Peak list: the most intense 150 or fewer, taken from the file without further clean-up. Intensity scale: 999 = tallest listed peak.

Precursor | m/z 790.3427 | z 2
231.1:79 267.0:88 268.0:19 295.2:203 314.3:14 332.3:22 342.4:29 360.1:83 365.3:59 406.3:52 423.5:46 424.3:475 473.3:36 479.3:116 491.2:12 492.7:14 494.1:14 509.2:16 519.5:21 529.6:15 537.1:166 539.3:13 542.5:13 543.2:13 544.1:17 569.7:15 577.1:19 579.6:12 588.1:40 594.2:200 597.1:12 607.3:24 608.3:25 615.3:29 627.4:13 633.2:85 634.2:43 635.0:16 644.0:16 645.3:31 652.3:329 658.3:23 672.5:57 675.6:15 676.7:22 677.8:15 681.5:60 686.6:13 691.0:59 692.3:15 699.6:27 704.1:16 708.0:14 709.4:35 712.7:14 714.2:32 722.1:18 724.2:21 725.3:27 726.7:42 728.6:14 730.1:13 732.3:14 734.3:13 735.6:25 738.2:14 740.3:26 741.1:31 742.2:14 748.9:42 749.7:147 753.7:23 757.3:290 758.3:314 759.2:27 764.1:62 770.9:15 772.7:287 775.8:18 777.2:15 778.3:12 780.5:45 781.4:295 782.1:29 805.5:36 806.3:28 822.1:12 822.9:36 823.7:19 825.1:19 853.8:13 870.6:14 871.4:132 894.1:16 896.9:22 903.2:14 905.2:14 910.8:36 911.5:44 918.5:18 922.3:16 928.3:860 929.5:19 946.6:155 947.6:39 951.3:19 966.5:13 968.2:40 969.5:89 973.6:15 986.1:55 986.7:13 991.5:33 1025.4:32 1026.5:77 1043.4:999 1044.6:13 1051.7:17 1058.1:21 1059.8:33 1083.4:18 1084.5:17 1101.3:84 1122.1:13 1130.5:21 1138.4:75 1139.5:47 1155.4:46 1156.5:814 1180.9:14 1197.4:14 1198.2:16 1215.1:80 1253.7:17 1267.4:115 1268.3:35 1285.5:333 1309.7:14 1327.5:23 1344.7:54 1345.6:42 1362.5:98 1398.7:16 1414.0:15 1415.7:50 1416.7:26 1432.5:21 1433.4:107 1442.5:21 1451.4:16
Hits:
* M[+15.9949]FELDGNYDNFAK [0.99]
Modifications: oxidation on M1
Mass error: +3.0 ppm
Matched intensity: 61%
Precursor neutral mass: 1578.671 Da
Peaks accounted for:
| m/z | ion |
|---|---|
| 267.0 | a2 |
| 295.2 | b2 |
| 365.3 | y3 |
| 424.3 | b3 |
| 479.3 | y4 |
| 537.1 | b4 |
| 594.2 | y5 |
| 652.3 | b5 |
| 709.4 | b6 |
| 740.3 | y6-NH3 |
| 757.3 | y6 |
| 781.4 | prec-H2O 2+ |
| 871.4 | y7 |
| 928.3 | y8 |
| 929.5 | y8 iso1 |
| 968.2 | b8-H2O |
| 969.5 | b8-NH3 |
| 1025.4 | y9-H2O |
| 1043.4 | y9 |
| 1044.6 | y9 iso1 |
| 1101.3 | b9 |
| 1138.4 | y10-H2O |
| 1156.5 | y10 |
| 1267.4 | y11-H2O |
| 1268.3 | y11-H2O iso1 |
| 1285.5 | y11 |
| 1362.5 | b11 |
| 1432.5 | y12 |
| 1433.4 | b12 |

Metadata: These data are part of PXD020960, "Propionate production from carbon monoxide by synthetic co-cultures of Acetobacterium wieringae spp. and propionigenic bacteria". Organisms in this study: Acetobacterium wieringae and Anaerotignum neopropionicum DSM 3847. Conditions of this sample: strain: Acetobacterium wieringae strain JM + Anaerotignum neopropionicum DSM 3847; material: cell pellet; treatment: carbon monoxide with 20 mM acetate; medium: basal medium with 1 mM formate, 0.1 g/L yeast extract, 20 mM acetate, CO/N2/CO2 (50:30:20) headspace; time: day 15; extract: SDS lysate, in-gel trypsin digest; fraction: gel slice 2. The peptides result from digestion with trypsin. How were the spectra acquired? On LTQ Orbitrap, using CID. MS2 resolution: low (0.5 m/z tolerance).